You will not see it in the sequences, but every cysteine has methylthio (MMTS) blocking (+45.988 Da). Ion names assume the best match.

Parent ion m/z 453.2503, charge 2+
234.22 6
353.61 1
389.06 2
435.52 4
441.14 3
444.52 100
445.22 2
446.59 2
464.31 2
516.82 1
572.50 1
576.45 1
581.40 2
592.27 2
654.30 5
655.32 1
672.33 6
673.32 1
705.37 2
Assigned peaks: 234.22: y2 +SK, 464.31: y4 +TE, 592.27: y5 +K, 672.33: b6, 654.30: b6-H2O, 444.52: precursor-H2O^2, 673.32: b6 isotope
Suggested sequence: EALKTESK
P(correct): 0.99
Modified residues: none | Chemical formula: C38H68N10O15 | Error: -0.6 ppm | Explained intensity: 84% | Cleavages seen: 3 of 7 | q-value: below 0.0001 | Source protein: Calponin-homology (CH) domain-containing protein (BEMITA_LOCUS11380, A0A9P0CGX5) | Organism: Bemisia tabaci | Measured neutral mass: 904.486 Da | Residues the ladder does not order: E1-L3, T5-E6, S7-K8

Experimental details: This sample is of Bemisia tabaci origin. Sample details: material: whole adult insects; medium: cotton seedlings. Enzyme: trypsin. Tandem mass spectra were obtained on LTQ Orbitrap Velos. Expect fragment mass errors of up to 0.5 m/z.